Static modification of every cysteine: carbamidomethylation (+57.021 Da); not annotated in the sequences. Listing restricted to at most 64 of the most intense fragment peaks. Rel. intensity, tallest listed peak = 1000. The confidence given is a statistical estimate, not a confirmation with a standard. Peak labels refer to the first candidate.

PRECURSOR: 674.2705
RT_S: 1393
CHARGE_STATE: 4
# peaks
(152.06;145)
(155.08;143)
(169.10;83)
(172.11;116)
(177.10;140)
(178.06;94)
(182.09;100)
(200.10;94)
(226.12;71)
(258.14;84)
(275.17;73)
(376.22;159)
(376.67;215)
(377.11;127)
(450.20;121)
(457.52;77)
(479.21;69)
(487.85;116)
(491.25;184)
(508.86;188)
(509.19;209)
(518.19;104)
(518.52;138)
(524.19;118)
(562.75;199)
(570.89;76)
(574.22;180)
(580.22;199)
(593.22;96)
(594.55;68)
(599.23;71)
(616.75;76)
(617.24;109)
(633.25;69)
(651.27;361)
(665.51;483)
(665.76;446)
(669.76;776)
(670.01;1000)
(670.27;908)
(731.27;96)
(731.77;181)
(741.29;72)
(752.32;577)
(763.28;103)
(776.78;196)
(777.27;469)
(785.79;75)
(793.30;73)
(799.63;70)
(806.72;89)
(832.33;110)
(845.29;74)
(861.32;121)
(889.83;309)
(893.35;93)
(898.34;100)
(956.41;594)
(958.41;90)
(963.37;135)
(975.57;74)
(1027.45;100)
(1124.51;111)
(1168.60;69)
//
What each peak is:
275.17 → y2 +QK
376.22 → y3 +T
491.25 → y4 +D
651.27 → y5 +C
752.32 → y6 +T
376.67 → y6++
450.20 → y7++ +F
956.41 → y8 +G
1027.45 → y9 +A
1124.51 → y10 +P
562.75 → y10++
832.33 → y20+++
200.10 → b2 +QA
785.79 → b12++
524.19 → b12+++
580.22 → b14+++ +PA
898.34 → b15++ +G
599.23 → b15+++
258.14 → y2-NH3
182.09 → b2-H2O
845.29 → b7-H2O
616.75 → b10-H2O++
617.24 → b10-NH3++
776.78 → b12-H2O++
777.27 → b12-NH3++
861.32 → b14-NH3++
889.83 → b15-NH3++
963.37 → b16-NH3++
172.11 → a2
669.76 → parent-H2O++++
670.01 → parent-NH3++++
169.10 → internal PA
226.12 → internal PAG
377.11 → internal TCD
670.27 → parent-NH3++++ 13C
Top candidate: QAVCCEDHIHCCPAGFTCDTQK
Posterior probability: 90%
Modified residues: only the fixed ones
Elemental formula: C107H164N34O38S5
Error: -0.8 ppm
Explained intensity: 68%
Cleavages seen: 10 of 21
Order not shown by the fragments: Q1-A2, V3-C12, Q21-K22

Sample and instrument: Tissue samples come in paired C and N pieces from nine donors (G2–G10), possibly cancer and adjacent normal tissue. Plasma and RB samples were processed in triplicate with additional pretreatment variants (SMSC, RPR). The digestion used trypsin. The peptide ions were fragmented by HCD.